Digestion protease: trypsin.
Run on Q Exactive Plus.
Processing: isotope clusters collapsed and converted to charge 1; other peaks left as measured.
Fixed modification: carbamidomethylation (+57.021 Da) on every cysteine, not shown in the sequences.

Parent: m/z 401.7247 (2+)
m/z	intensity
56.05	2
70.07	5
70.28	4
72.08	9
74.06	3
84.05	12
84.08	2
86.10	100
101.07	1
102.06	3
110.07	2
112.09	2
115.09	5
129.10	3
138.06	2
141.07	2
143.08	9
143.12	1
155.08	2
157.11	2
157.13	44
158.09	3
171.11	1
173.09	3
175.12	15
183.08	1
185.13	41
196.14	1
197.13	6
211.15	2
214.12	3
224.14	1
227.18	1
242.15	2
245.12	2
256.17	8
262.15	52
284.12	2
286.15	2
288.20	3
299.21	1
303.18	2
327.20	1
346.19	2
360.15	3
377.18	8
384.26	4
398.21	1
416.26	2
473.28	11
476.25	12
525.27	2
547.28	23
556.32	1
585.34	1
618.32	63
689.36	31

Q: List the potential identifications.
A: {"LAAAVDSR": "very strong, 99%"}

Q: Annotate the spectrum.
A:
  175.12 y1+
  262.15 y2+
  377.18 y3+
  476.25 y4+
  547.28 y5+
  618.32 y6+
  689.36 y7+
  185.13 b2+
  256.17 b3+
  327.20 b4+
  157.11 y1-H2O+
  158.09 y1-NH3+
  245.12 y2-NH3+
  360.15 y3-NH3+
  157.13 a2+
  299.21 a4+
  115.09 AA-CO internal
  143.08 AA internal
  143.12 AV-CO internal
  171.11 AV internal
  214.12 AAA internal
  242.15 AAV internal
  72.08 imm(V)
  86.10 imm(L/I)
  112.09 imm(R-NH3)

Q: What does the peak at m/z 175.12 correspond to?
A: Identity of m/z 175.12: y1+ - the last residue (R), charge 1+.

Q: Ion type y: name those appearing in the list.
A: y1, y2, y3, y4, y5, y6 and y7.

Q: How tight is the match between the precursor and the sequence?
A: Calc. m/z 401.7245, error +0.5 ppm.

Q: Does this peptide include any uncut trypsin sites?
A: None present.